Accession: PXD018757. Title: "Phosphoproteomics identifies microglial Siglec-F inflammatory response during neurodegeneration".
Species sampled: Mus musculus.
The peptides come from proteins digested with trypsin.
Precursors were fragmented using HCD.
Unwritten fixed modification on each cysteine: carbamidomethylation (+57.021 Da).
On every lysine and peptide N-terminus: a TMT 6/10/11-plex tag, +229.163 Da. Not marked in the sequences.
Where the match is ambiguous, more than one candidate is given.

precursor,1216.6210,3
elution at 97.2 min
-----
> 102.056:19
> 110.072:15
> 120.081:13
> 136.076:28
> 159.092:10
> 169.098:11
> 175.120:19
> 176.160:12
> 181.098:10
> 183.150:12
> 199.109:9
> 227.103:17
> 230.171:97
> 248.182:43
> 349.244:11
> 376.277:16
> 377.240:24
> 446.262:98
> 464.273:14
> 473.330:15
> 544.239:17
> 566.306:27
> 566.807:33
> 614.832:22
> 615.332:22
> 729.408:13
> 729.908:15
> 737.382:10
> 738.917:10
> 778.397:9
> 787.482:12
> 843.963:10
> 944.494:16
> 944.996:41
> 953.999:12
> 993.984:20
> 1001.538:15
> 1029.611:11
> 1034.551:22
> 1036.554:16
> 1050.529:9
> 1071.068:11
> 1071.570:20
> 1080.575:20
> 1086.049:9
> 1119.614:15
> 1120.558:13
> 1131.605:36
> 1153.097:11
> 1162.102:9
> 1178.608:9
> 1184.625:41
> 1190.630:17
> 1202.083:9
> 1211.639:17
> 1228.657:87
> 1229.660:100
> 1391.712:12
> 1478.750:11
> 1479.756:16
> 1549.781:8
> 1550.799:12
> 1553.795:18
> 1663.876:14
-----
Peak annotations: 175.120 -> y(1), 737.382 -> y(7), 1034.551 -> y(10), 1131.605 -> y(11), 566.306 -> y(11)++, 1228.657 -> y(12), 614.832 -> y(12)++, 1391.712 -> y(13), 1478.750 -> y(14), 1549.781 -> y(15), 377.240 -> b(1), 544.239 -> b(2), 778.397 -> b(9)++, 1211.639 -> y(12)-NH3, 446.262 -> b(2)-H3PO4, 729.408 -> b(9)-H3PO4++, 944.494 -> b(13)-H3PO4++, 1036.554 -> b(15)-H3PO4++, 1202.083 -> b(17)-NH3++, 349.244 -> a(1), 102.056 -> imm(E), 120.081 -> imm(F), 136.076 -> imm(Y), 230.171 -> intact tag, 566.807 -> y(11)++ isotope, 615.332 -> y(12)++ isotope, 729.908 -> b(9)-H3PO4++ isotope, 1229.660 -> y(12) isotope, 1479.756 -> y(14) isotope
Peptide: FS(ph)PIEEAKDVESDLASYPPPTVSSSLTSR (prob. 90%)
Molecular formula: C152[13C]8H254N35[15N]2O57P
Theoretical neutral mass: 3646.8061 Da
Precursor error: +9.6 ppm
Backbone bonds with an ion: 11 of 28
Protein: Protein bassoon (Bsn, O88737)
Location: 3381-3409
Species: Mus musculus
Order taken from the database: P3-D9, V10-L14, P20-V22, S23-S28